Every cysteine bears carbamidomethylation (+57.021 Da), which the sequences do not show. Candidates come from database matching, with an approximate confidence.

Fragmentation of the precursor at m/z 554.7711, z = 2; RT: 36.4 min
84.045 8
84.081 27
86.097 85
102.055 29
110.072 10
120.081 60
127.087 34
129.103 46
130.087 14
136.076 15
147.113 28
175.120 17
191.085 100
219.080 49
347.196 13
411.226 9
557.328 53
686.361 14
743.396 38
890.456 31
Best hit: M(ox)AFGEPLAEK
P(correct): 99%
Molecular formula: C49H77N11O16S; Calculated mass: 1107.5270 Da; Mass error: +0.5 ppm; Stretches of unproven order: M1-A2, P6-L7, A8-E9
Explained peaks: 84.045: imm E-18, 84.081: imm K-17, 86.097: imm L/I, 102.055: imm E, 120.081: imm F, 129.103: y1-18, 130.087: y1-17, 147.113: y1, 191.085: a2, 219.080: b2, 347.196: y3, 411.226: int(EPLA), 557.328: y5, 686.361: y6, 743.396: y7, 890.456: y8

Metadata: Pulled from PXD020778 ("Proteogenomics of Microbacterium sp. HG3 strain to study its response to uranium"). The sample was sourced from Microbacterium sp. The sample: strain: HG3. The digest was prepared with trypsin. Data were collected on Q Exactive HF.